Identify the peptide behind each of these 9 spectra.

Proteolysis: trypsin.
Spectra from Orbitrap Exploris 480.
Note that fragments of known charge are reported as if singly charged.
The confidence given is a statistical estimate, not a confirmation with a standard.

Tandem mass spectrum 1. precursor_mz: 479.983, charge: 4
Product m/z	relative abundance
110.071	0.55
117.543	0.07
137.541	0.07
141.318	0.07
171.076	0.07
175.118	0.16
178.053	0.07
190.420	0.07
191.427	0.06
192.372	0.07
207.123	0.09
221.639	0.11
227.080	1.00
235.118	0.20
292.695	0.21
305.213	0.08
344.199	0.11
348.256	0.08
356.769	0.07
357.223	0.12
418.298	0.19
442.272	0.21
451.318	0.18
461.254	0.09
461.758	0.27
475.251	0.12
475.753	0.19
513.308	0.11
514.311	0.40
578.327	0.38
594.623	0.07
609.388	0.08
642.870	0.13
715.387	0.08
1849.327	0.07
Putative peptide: [TMTpro]-IC[Carbamidomethyl]HPHPSM[Oxidation]SEVM[Oxidation]R - 0.90
Mods: a TMTpro tag on the N-terminus, carbamidomethylation on C2, oxidation on M8 and oxidation on M12 | Molecular formula: C73[13C]7H130N22[15N]2O24S3 | Order not fixed by the main ion series: P4-H5, P6-M12
Explained peaks:
- 110.071: imm(H)
- 175.118: y1
- 305.213: whole tag
- 357.223: y3-CH4SO
- 418.298: b1
- 475.251: b5 2+
- 578.327: b2
- 715.387: b3

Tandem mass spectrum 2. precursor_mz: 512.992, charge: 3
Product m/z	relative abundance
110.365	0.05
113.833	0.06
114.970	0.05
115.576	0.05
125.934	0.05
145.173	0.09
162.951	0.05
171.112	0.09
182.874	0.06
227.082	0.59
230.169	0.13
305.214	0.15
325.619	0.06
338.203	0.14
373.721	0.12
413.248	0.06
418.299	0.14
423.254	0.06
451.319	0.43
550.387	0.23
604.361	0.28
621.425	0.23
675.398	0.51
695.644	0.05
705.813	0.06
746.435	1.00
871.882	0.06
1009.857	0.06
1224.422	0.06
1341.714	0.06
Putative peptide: [TMTpro]-LADAAVAAVK[TMTpro] - 0.99
Mods: a TMTpro tag on the N-terminus and a TMTpro tag on K10 | Molecular formula: C57[13C]14H123N13[15N]4O19 | Order not fixed by the main ion series: A2-D3, V6-A7
Explained peaks:
- 171.112: internal AV
- 305.214: whole tag
- 418.299: b1
- 451.319: y1
- 550.387: y2
- 604.361: b3
- 621.425: y3
- 675.398: b4
- 746.435: b5

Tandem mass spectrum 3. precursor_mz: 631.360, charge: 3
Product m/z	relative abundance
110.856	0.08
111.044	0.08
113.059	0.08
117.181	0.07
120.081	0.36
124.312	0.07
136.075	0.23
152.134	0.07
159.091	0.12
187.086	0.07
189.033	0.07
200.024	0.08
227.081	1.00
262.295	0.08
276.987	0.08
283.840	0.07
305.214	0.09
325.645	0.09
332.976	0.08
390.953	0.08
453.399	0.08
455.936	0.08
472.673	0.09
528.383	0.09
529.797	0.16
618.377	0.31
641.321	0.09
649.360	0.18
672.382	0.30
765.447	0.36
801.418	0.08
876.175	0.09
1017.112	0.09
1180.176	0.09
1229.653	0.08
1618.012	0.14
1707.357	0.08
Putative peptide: [TMTpro]-IEAFLNVEPLTWR - 0.90
Mods: a TMTpro tag on the N-terminus | Molecular formula: C83[13C]7H139N19[15N]2O23 | Order not fixed by the main ion series: I1-A3, L5-V7, P9-R13
Explained peaks:
- 120.081: imm(F)
- 159.091: imm(W)
- 305.214: whole tag
- 618.377: b3
- 672.382: y5
- 765.447: b4
- 801.418: y6

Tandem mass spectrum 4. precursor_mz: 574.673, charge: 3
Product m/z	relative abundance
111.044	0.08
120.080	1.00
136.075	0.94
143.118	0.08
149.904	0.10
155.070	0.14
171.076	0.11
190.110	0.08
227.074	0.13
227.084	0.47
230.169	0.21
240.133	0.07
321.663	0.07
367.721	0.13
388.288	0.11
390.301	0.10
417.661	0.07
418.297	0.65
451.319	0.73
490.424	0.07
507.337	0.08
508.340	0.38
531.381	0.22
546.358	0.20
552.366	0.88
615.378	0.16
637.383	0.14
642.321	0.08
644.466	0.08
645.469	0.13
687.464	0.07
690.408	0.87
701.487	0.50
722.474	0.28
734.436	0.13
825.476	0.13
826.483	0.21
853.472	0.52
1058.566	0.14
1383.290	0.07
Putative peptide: [TMTpro]-LQSGYFGLTK[TMTpro] - 0.99
Mods: a TMTpro tag on the N-terminus and a TMTpro tag on K10 | Molecular formula: C68[13C]14H130N14[15N]4O21 | Order not fixed by the main ion series: S3-G4, G7-L8
Explained peaks:
- 120.080: imm(F)
- 136.075: imm(Y)
- 390.301: a1
- 418.297: b1
- 451.319: y1
- 546.358: b2
- 552.366: y2
- 615.378: b3-H2O
- 690.408: b4
- 722.474: y4
- 825.476: a5
- 853.472: b5

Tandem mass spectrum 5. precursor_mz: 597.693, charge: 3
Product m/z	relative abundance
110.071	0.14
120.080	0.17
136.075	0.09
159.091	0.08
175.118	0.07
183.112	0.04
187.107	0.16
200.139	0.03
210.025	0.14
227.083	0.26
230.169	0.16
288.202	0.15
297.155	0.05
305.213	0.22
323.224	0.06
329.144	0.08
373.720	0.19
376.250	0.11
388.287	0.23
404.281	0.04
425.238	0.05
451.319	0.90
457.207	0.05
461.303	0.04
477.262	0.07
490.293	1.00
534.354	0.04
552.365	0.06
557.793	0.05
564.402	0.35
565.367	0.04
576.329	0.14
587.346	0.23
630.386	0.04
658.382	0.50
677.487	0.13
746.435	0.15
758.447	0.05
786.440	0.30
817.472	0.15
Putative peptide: [TMTpro]-ANPAQVNDLLK[TMTpro] - 0.99
Mods: a TMTpro tag on the N-terminus and a TMTpro tag on K11 | Molecular formula: C67[13C]14H137N17[15N]4O23 | Order not fixed by the main ion series: V6-D8
Explained peaks:
- 297.155: internal PAQ
- 305.213: whole tag
- 329.144: internal VND
- 376.250: b1
- 451.319: y1
- 490.293: b2
- 564.402: y2
- 587.346: b3
- 630.386: a4
- 658.382: b4
- 677.487: y3
- 758.447: a5
- 786.440: b5

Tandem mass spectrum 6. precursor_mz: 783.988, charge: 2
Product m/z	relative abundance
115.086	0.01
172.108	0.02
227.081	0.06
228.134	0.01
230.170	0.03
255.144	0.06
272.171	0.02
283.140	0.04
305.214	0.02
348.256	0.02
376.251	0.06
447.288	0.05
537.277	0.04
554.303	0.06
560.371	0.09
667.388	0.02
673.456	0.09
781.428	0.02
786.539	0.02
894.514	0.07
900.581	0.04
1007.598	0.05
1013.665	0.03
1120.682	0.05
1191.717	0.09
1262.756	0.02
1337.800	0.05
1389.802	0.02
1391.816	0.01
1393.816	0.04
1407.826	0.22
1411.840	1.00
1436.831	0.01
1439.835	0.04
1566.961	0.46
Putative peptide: [TMTpro]-AALIINLPGQPR - 0.99
Mods: a TMTpro tag on the N-terminus | Molecular formula: C65[13C]7H124N18[15N]2O18 | Order not fixed by the main ion series: P8-Q10, P11-R12
Explained peaks:
- 255.144: y2-NH3
- 272.171: y2
- 283.140: internal PGQ
- 305.214: whole tag
- 348.256: a1
- 376.251: b1
- 447.288: b2
- 537.277: y5-NH3
- 554.303: y5
- 560.371: b3
- 667.388: y6
- 673.456: b4
- 781.428: y7
- 786.539: b5
- 894.514: y8
- 900.581: b6
- 1007.598: y9
- 1013.665: b7
- 1120.682: y10
- 1191.717: y11
- 1566.961: parent

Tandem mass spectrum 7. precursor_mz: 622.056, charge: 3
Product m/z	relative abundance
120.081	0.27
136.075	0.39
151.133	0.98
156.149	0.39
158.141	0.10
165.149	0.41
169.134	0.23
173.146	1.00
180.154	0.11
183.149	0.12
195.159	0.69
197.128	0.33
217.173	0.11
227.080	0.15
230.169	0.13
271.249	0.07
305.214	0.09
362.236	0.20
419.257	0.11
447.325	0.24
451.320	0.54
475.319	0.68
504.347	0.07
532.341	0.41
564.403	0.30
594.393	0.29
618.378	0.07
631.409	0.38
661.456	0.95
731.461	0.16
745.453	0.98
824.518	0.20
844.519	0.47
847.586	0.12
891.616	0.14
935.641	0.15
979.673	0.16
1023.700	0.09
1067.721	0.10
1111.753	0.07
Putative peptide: [TMTpro]-NLVNVPVYPLK[TMTpro] - 0.99
Mods: a TMTpro tag on the N-terminus and a TMTpro tag on K11 | Molecular formula: C76[13C]14H148N16[15N]4O21 | Order not fixed by the main ion series: P6-V7
Explained peaks:
- 136.075: imm(Y)
- 305.214: whole tag
- 419.257: b1
- 451.320: y1
- 504.347: a2
- 532.341: b2
- 564.403: y2
- 631.409: b3
- 661.456: y3
- 745.453: b4
- 824.518: y4
- 844.519: b5

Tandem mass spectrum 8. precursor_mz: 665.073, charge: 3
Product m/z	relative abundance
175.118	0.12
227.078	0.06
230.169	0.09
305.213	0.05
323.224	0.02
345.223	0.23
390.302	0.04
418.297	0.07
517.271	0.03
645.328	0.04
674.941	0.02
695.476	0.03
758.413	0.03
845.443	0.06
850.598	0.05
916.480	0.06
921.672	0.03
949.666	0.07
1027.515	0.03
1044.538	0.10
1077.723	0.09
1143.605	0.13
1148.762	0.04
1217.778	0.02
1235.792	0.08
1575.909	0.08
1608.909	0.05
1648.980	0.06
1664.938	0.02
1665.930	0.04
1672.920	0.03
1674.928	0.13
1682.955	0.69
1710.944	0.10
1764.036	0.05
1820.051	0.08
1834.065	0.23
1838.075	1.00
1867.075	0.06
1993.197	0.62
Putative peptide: [TMTpro]-IK[TMTpro]VQASIQGDAVR - 0.99
Mods: a TMTpro tag on the N-terminus and a TMTpro tag on K2 | Molecular formula: C75[13C]14H155N21[15N]4O25 | Order not fixed by the main ion series: G9-D10, A11-V12
Explained peaks:
- 175.118: y1
- 305.213: whole tag
- 345.223: y3
- 390.302: a1
- 418.297: b1
- 517.271: y5
- 645.328: y6
- 674.941: b7 2+
- 758.413: y7
- 845.443: y8
- 850.598: b2
- 916.480: y9
- 921.672: a3
- 949.666: b3
- 1027.515: y10-NH3
- 1044.538: y10
- 1077.723: b4
- 1143.605: y11
- 1148.762: b5
- 1217.778: b6-H2O
- 1235.792: b6
- 1575.909: y12
- 1648.980: b10
- 1993.197: parent

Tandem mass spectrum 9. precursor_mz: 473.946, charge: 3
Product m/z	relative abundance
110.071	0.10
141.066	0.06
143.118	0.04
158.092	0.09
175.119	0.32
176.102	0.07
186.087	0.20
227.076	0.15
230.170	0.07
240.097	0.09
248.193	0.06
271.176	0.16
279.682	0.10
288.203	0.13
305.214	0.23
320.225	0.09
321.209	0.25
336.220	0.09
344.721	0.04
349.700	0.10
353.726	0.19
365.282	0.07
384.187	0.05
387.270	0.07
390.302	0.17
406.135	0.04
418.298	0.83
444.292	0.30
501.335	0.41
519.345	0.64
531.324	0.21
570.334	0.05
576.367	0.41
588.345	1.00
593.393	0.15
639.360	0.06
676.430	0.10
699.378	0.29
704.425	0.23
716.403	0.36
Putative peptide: [TMTpro]-LTGQQGSGVLR - 0.99
Mods: a TMTpro tag on the N-terminus | Molecular formula: C54[13C]7H107N17[15N]2O19 | Order not fixed by the main ion series: none
Explained peaks:
- 158.092: y1-NH3
- 175.119: y1
- 186.087: internal GQ
- 271.176: y2-NH3
- 288.203: y2
- 305.214: whole tag
- 349.700: y7-H2O 2+
- 387.270: y3
- 390.302: a1
- 418.298: b1
- 444.292: y4
- 501.335: b2-H2O
- 519.345: b2
- 531.324: y5
- 570.334: y6-H2O
- 576.367: b3
- 588.345: y6
- 676.430: a4
- 699.378: y7-NH3
- 704.425: b4
- 716.403: y7